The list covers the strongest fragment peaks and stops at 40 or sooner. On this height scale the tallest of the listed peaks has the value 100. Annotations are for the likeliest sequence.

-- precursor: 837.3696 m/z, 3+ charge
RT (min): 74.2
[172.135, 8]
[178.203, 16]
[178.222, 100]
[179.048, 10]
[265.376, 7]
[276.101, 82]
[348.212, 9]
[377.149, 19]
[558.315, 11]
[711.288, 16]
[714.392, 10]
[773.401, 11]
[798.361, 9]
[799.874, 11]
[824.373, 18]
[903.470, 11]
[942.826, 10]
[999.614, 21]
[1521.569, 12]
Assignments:
179.048  y1 +C(+57.02)
276.101  y2 +P
377.149  y3 +T
711.288  b6
824.373  b7 +I
Top hit: HNDIC(+57.02)AIC(+57.02)YQDMK(+114.04)SAVITPC(+57.02)
Confidence: fairly high, 90%
Runners-up: none
Formula: C103H164N30O35S4
Share of listed intensity explained: 37%
Backbone bonds with an ion: 5 of 19
From protein: RING finger protein 145 (RNF145, Q96MT1)
Specificity: one end was not made by the enzyme

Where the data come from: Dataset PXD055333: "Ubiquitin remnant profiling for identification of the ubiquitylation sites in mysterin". The sample was sourced from Homo sapiens. Recorded for this sample: strain: HEK293T; material: cells; genotype: mysterin ATPase mutant (K2426A/K2775A) overexpression; extract: K-ε-GG ubiquitin remnant peptide enrichment. Digestion enzyme: trypsin. The instrument was Orbitrap Fusion Lumos, and the fragmentation method was HCD.